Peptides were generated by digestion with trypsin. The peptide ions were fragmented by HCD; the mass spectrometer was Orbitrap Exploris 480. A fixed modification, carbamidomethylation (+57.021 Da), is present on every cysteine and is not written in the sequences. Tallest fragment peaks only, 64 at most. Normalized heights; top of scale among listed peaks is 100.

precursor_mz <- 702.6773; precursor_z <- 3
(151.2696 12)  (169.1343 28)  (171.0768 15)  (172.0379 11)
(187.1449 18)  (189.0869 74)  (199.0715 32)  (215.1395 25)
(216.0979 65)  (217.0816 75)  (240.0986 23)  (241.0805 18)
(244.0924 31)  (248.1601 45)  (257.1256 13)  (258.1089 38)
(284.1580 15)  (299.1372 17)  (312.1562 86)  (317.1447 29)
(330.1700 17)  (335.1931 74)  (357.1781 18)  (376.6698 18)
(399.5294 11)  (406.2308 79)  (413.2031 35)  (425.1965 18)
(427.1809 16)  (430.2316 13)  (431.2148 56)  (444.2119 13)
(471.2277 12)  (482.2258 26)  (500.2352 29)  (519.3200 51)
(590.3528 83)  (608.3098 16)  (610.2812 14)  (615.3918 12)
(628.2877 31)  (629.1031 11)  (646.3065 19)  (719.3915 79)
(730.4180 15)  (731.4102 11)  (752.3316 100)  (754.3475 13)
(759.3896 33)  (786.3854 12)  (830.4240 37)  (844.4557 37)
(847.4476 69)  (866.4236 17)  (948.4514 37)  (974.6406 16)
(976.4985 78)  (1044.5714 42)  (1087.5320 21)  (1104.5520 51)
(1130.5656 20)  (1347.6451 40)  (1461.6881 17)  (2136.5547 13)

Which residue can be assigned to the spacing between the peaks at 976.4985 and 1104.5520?
A gap of 128.0535 fits glutamine (Q), residue mass 128.0586.

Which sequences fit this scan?
DTLTSQIDQQEQEALASTK, 99%

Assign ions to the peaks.
187.1449  int TL-CO
189.0869  a2
199.0715  b2-H2O
215.1395  int TL
216.0979  int SQ
217.0816  b2
240.0986  int QE-H2O
244.0924  int DQ
248.1601  y2
257.1256  int QQ
258.1089  int QE
299.1372  int TSQ-H2O
312.1562  b3-H2O
317.1447  int TSQ
330.1700  b3
335.1931  y3
357.1781  int QID
406.2308  y4
413.2031  b4-H2O
430.2316  int LTSQ
431.2148  b4
444.2119  int SQID
500.2352  b5-H2O
519.3200  y5
590.3528  y6
628.2877  b6-H2O
646.3065  b6
719.3915  y7
759.3896  b7
786.3854  y14-NH3++
830.4240  y8-NH3
847.4476  y8
976.4985  y9
1087.5320  y10-NH3
1104.5520  y10
1347.6451  y12

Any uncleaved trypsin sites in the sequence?
None present.